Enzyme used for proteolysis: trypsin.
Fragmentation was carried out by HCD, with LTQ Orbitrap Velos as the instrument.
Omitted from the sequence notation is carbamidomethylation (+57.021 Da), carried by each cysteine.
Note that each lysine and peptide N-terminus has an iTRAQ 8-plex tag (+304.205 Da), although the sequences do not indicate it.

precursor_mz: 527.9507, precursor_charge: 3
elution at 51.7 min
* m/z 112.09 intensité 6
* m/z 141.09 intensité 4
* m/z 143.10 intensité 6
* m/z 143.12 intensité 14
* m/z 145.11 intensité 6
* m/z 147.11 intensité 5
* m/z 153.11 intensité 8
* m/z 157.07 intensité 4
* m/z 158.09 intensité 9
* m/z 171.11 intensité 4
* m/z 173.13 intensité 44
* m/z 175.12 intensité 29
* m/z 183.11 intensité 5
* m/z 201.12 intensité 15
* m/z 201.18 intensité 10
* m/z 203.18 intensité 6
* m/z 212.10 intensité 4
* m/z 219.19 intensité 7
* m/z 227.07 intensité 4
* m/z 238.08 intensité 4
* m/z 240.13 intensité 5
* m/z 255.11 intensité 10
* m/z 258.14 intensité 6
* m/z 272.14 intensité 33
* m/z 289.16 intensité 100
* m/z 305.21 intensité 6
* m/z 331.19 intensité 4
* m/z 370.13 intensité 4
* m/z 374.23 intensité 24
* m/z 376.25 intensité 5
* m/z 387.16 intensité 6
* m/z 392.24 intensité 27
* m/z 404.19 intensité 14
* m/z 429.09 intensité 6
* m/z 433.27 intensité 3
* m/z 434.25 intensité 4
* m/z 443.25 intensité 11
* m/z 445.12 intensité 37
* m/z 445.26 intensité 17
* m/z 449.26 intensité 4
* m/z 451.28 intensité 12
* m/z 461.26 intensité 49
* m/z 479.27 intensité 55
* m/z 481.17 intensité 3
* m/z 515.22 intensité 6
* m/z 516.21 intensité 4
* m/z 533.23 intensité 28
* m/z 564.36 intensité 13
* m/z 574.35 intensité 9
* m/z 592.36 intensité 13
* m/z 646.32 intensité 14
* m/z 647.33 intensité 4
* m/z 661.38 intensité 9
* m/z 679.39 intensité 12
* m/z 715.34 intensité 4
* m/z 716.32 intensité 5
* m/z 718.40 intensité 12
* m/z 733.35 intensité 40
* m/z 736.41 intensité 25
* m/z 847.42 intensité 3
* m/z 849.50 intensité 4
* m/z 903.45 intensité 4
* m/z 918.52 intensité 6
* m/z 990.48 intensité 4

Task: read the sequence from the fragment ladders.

The 3+ precursor at m/z 527.9507 corresponds to a neutral mass of 1580.830 Da.

y series, read from the C-terminus, beginning at water plus a proton (19.018):
y1 175.12: +156.10 = R
y2 289.16: +114.04 = N
y3 404.19: +115.03 = D
y4 533.23: +129.04 = E
y5 646.32: +113.09 = L/I
y6 733.35: +87.03 = S
y8 903.45: +170.10 = tentatively A + V, or G + L/I, order unknown
y9 990.48: +87.03 = S
Mass difference, last y ion to MH+: 591.36 = tentatively M + R, after taking off the terminal +304.21, order unknown

b ladder from the N-terminus, baseline proton = 1.007:
b1 392.24: +391.23 = S with the terminal +304.21
b2 479.27: +87.03 = S
b3 592.36: +113.09 = L/I
b4 679.39: +87.03 = S
b5 736.41: +57.02 = G
b6 849.50: +113.09 = L/I

The matching sequence is SSISGISLEDNR, which has a calculated mass of 1580.831 Da. Note that the steps do not separate L from I.

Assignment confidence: 0.99
Assigned peaks: imm R-NH3 at 112.09 | internal GI-CO at 143.12 | y(1)-NH3+ at 158.09 | internal GI at 171.11 | internal SI-CO at 173.13 | y(1)+ at 175.12 | internal SI-H2O at 183.11 | internal SI at 201.12 | internal ISG-H2O at 240.13 | internal ISG at 258.14 | y(2)-NH3+ at 272.14 | y(2)+ at 289.16 | tag ion at 305.21 | y(3)-NH3+ at 387.16 | b(1)+ at 392.24 | y(3)+ at 404.19 | internal ISLE at 443.25 | a(2)+ at 451.28 | b(2)-H2O+ at 461.26 | b(2)+ at 479.27 | y(4)-H2O+ at 515.22 | y(4)-NH3+ at 516.21 | y(4)+ at 533.23 | a(3)+ at 564.36 | b(3)-H2O+ at 574.35 | b(3)+ at 592.36 | y(5)+ at 646.32 | y(5)+ isotope at 647.33 | b(4)-H2O+ at 661.38 | b(4)+ at 679.39 | y(6)-H2O+ at 715.34 | y(6)-NH3+ at 716.32 | b(5)-H2O+ at 718.40 | y(6)+ at 733.35 | b(5)+ at 736.41 | b(6)+ at 849.50 | y(8)+ at 903.45 | b(7)-H2O+ at 918.52 | y(9)+ at 990.48